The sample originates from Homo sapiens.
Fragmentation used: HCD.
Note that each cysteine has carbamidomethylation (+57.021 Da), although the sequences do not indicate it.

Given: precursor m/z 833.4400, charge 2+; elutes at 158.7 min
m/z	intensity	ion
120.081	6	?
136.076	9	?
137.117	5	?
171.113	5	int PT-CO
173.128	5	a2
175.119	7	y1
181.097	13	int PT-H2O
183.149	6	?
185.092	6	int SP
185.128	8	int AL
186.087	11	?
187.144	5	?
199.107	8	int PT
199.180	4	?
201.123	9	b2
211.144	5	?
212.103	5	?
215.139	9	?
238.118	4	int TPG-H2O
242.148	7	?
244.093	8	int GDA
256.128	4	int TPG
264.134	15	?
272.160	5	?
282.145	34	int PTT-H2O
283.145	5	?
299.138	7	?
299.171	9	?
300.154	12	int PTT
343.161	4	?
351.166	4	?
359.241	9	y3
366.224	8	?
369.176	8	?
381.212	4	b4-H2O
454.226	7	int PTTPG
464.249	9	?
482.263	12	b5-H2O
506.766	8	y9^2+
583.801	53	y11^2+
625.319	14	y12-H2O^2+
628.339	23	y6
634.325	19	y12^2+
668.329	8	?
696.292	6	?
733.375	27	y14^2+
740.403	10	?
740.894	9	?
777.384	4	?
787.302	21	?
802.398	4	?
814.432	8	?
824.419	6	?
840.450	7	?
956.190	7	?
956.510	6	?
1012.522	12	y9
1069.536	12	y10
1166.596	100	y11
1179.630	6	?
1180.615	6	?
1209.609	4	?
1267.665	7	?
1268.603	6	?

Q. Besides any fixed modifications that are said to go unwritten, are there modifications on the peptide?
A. No reportable modification.

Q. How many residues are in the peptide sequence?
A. 16 residues in total.

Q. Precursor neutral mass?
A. 1664.865 Da, found by subtracting 1.00728 from the m/z and multiplying the difference by 2.

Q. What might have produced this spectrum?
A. ISPTTPGPTWPGDALR (highly likely, 90%)